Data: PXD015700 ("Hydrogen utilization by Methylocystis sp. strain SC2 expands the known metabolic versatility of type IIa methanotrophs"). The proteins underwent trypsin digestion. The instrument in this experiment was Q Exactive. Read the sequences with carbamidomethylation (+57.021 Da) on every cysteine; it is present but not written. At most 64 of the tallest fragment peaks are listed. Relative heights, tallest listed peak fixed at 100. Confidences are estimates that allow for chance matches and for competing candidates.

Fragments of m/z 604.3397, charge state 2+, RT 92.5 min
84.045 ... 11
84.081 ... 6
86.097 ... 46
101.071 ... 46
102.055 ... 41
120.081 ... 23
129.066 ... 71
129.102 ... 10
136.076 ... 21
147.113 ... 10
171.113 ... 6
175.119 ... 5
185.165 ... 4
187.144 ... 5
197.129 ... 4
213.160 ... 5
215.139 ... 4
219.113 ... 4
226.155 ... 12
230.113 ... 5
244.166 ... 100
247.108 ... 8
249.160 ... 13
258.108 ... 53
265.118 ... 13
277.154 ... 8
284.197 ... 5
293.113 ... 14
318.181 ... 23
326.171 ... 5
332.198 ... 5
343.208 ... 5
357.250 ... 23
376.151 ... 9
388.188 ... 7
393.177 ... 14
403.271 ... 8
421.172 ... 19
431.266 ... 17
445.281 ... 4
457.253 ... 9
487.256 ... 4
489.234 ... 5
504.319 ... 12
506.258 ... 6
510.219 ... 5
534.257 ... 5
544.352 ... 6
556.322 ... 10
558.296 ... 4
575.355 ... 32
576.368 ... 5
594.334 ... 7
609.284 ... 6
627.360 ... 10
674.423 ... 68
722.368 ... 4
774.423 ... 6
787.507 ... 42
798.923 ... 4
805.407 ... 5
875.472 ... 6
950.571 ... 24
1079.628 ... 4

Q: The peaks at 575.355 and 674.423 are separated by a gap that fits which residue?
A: Gap of 99.068 observed, consistent with residue mass 99.068 for valine (V).

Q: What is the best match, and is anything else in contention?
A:
1. GAEYIVAFLPK (firm, 99%)

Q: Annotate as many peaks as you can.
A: 147.113: y1; 244.166: y2; 357.250: y3; 504.319: y4; 575.355: y5; 674.423: y6; 787.507: y7; 950.571: y8; 129.066: b2; 258.108: b3; 421.172: b4; 534.257: b5; 129.102: y1-H2O; 226.155: y2-H2O; 101.071: a2; 230.113: a3; 393.177: a4; 506.258: a5; 171.113: internal VA; 185.165: internal IV-CO; 213.160: internal IV; 219.113: internal AF; 249.160: internal YI-CO; 265.118: internal EY-CO; 277.154: internal YI; 284.197: internal IVA; 293.113: internal EY; 318.181: internal VAF; 332.198: internal AFL; 431.266: internal IVAF; 84.045: imm E-H2O; 84.081: imm K-NH3; 86.097: imm L/I; 102.055: imm E; 120.081: imm F; 136.076: imm Y

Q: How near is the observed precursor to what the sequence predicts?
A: The error is 0.0 ppm, given a calculated m/z of 604.3397.

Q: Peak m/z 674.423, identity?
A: What appears at m/z 674.423 is y6, namely the last 6 residues (VAFLPK), charge 1+.

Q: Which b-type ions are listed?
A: b2, b3, b4 and b5.

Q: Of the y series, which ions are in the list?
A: y1, y2, y3, y4, y5, y6, y7 and y8.